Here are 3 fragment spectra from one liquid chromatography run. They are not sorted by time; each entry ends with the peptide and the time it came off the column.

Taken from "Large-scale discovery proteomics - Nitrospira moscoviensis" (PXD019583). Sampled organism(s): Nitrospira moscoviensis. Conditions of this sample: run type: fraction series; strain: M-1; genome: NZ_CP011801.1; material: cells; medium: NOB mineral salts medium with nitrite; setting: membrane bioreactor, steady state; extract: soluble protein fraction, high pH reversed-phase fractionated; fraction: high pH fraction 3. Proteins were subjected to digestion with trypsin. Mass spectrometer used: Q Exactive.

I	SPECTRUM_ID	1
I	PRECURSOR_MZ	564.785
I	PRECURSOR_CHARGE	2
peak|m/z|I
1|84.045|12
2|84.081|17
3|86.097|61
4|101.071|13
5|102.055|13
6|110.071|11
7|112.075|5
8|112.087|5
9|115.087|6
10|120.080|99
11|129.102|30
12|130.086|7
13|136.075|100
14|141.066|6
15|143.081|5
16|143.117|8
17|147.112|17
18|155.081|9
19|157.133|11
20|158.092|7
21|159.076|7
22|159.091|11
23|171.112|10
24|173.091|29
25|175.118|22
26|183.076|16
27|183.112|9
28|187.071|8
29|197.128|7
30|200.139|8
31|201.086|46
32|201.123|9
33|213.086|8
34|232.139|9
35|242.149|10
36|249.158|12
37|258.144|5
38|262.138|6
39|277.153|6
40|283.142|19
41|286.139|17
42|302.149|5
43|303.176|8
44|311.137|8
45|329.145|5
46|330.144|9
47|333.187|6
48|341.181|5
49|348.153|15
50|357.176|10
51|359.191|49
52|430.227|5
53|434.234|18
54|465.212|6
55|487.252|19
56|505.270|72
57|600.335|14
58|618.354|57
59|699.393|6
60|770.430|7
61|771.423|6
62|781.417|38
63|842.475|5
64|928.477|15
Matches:
* EAFYIATTGR, confident, 99%
Peaks accounted for: {"136.08": "Y immonium", "120.08": "F immonium", "505.27": "y5", "86.10": "L/I immonium", "618.35": "y6", "201.09": "b2", "781.42": "y7", "173.09": "a2", "175.12": "y1", "283.14": "int. FY-CO", "434.23": "y4", "183.08": "b2-H2O", "348.15": "b3", "928.48": "y8", "102.06": "a1", "249.16": "int. YI-CO", "84.05": "E-H2O immonium", "232.14": "y2", "330.14": "b3-H2O", "311.14": "int. FY", "158.09": "y1-NH3", "159.08": "int. TG", "333.19": "y3", "141.07": "int. TG-H2O", "277.15": "int. YI", "112.09": "R-NH3 immonium"}
Retention time: 44.5 min

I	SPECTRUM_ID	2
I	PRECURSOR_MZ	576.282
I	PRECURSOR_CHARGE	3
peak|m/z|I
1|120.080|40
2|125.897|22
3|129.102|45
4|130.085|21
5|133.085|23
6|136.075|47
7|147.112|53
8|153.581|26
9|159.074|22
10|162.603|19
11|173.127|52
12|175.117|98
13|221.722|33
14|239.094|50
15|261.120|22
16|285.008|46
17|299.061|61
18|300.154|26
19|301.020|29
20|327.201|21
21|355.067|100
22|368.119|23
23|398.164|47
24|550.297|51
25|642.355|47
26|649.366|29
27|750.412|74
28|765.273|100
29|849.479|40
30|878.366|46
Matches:
* N(deam)DHPANDIVTVEFVR, fairly confident, 90%
Peaks accounted for: {"765.27": "b7", "175.12": "y1", "750.41": "y6", "550.30": "y4", "398.16": "int. PAND", "878.37": "b8", "849.48": "y7", "120.08": "F immonium", "649.37": "y5", "368.12": "b3"}
Retention time: 66.4 min

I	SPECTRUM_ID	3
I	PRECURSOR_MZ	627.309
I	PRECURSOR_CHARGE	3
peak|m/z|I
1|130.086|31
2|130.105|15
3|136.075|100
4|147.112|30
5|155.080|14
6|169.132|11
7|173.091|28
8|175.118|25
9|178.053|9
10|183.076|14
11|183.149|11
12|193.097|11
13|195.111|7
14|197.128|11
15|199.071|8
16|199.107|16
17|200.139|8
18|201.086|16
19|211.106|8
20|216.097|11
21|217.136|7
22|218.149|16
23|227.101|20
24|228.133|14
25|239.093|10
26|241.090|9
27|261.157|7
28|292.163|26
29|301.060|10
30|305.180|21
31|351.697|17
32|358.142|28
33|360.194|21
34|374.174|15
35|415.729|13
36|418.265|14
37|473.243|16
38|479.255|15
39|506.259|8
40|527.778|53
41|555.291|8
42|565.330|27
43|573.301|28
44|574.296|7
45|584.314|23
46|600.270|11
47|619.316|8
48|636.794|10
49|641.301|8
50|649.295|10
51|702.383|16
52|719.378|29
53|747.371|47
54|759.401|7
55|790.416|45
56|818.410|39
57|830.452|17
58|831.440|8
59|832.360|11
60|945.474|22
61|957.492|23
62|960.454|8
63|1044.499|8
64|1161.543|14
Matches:
* EAYKVQSEN(deam)GAHFLSAK, confident, 99%
Peaks accounted for: {"136.08": "Y immonium", "130.09": "y1-NH3", "147.11": "y1", "719.38": "b6", "573.30": "b5-H2O", "173.09": "a2", "565.33": "y5", "292.16": "int. YK", "945.47": "y9", "305.18": "y3", "360.19": "b6++", "830.45": "y8", "351.70": "y6++", "473.24": "y9++", "218.15": "y2", "702.38": "y6", "201.09": "b2", "418.27": "y4", "183.08": "b2-H2O", "228.13": "int. VQ", "1161.54": "y11", "415.73": "y8++", "216.10": "int. QS", "649.30": "b12-H2O++", "636.79": "y12-NH3++", "200.14": "y2-H2O", "506.26": "y14+++", "261.16": "int. FL", "574.30": "b5-NH3"}
Retention time: 41.2 min